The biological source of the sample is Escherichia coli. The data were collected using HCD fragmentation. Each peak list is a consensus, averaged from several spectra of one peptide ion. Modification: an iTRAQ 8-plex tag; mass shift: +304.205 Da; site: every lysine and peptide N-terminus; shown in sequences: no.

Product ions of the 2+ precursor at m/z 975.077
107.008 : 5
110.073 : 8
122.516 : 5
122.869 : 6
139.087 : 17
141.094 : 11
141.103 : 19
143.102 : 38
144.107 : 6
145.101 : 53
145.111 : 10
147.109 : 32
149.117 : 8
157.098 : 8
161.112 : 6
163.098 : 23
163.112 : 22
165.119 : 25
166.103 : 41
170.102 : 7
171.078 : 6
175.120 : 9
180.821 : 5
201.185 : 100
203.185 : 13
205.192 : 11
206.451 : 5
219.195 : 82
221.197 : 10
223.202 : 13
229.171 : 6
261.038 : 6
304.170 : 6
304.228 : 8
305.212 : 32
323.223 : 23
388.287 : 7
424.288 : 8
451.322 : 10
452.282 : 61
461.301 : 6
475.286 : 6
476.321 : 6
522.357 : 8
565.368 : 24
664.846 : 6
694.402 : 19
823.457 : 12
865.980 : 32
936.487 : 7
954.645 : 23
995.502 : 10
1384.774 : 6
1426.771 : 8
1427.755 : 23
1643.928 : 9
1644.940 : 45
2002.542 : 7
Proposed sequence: FLEEGDKAK (prob. 99%)
Mods: only the fixed ones
Molecular formula: C67[13C]21H145N20[15N]3O25
Monoisotopic mass: 1948.1398 Da
Peak annotations: 451.322 y1, 522.357 y2, 954.645 y3, 1384.774 y7, 452.282 b1, 565.368 b2, 694.402 b3, 823.457 b4, 995.502 b6, 1427.755 b7, 424.288 a1, 305.212 cleaved tag